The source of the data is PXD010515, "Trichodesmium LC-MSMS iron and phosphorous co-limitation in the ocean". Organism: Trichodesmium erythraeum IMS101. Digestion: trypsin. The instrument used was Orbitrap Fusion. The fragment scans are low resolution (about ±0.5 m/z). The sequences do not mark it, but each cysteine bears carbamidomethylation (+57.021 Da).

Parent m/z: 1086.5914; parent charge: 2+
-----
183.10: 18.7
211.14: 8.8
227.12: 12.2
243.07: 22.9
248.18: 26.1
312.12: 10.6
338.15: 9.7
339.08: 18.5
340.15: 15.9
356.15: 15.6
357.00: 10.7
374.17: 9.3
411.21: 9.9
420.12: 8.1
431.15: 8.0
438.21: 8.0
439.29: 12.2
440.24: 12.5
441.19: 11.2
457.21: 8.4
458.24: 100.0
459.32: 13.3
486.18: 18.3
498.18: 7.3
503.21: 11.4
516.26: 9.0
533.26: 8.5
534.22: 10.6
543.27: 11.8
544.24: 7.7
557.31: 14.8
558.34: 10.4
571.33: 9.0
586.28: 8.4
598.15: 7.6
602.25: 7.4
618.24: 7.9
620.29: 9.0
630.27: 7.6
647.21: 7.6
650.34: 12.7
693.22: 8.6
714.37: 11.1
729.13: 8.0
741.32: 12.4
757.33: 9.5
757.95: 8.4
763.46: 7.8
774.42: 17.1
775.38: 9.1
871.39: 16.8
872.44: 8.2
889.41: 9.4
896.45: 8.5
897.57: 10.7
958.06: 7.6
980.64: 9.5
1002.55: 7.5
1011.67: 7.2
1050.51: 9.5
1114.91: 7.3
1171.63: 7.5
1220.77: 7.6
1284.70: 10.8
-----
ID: QNLFGSQLLGAM[+15.9949]PELVPITK 0.99
Calculated mass: 2171.1660 Da; Precursor error: +1.0 ppm; Share of listed intensity explained: 48%; Backbone bonds with an ion: 11 of 19; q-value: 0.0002; Protein match: Putative sensor protein (Tery_4298, Q10WT1); Location: 336-355; Precursor neutral mass: 2171.168 Da; Residues the ladder does not order: Q1-N2, G5-S6, G10-M12, P13-L15, P17-I18, T19-K20
Peak assignments: {"243.07": "b(2)", "248.18": "y(2)", "338.15": "b(3)-H2O", "339.08": "b(3)-NH3", "356.15": "b(3)", "440.24": "y(4)-H2O", "458.24": "y(4)", "459.32": "y(4) iso1", "486.18": "b(4)-NH3", "503.21": "b(4)", "543.27": "b(5)-NH3", "557.31": "y(5)", "586.28": "y(11)++", "630.27": "b(6)-NH3", "647.21": "b(6)", "757.33": "b(7)-H2O", "763.46": "y(14)++", "775.38": "b(7)", "871.39": "b(8)-NH3", "872.44": "b(8)-NH3 iso1", "896.45": "y(8)", "1171.63": "y(11)", "1284.70": "y(12)"}